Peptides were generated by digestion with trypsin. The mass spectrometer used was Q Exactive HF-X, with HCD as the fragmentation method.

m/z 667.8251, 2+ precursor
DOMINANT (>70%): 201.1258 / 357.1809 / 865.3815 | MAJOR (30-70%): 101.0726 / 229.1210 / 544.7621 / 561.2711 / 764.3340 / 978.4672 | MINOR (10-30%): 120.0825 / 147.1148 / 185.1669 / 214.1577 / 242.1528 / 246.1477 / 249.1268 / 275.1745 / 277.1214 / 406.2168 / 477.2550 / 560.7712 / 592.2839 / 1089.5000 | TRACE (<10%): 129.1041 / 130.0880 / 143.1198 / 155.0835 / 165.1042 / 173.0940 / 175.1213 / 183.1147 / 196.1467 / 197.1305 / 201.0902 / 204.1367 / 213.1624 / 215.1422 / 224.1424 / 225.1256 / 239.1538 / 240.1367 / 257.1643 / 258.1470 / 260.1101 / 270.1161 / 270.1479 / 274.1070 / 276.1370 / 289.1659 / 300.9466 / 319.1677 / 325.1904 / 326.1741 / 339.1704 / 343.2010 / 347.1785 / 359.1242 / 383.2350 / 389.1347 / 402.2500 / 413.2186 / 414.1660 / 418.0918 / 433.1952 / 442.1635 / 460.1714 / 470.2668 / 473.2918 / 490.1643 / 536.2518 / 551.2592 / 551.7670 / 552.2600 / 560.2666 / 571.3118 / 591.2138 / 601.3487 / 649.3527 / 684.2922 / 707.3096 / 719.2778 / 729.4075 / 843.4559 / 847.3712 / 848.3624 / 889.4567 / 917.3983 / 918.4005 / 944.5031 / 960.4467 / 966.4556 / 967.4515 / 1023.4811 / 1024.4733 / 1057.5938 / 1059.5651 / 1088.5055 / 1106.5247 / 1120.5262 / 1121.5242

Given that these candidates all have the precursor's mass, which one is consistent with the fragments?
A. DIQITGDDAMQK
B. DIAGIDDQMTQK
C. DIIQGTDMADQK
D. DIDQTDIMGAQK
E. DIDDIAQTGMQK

Answer: A

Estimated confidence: 99%
Assigned peaks: 101.0726: Imm-Q; 129.1041: y1-18; 130.0880: y1-17; 147.1148: y1; 197.1305: internal IT-18; 201.1258: a2; 214.1577: internal IQ-28; 215.1422: internal IT; 229.1210: b2; 242.1528: internal IQ; 257.1643: y2-18; 258.1470: y2-17; 260.1101: internal MQ; 274.1070: internal TGD; 275.1745: y2; 325.1904: internal QIT-18; 339.1704: b3-18; 343.2010: internal QIT; 357.1809: b3; 359.1242: internal GDDA; 389.1347: internal TGDD; 406.2168: y3; 433.1952: y8^2; 470.2668: b4; 477.2550: y4; 544.7621: y10-18^2; 571.3118: b5; 592.2839: y5; 707.3096: y6; 764.3340: y7; 847.3712: y8-18; 848.3624: y8-17; 865.3815: y8; 978.4672: y9; 1089.5000: y10-17; 1106.5247: y10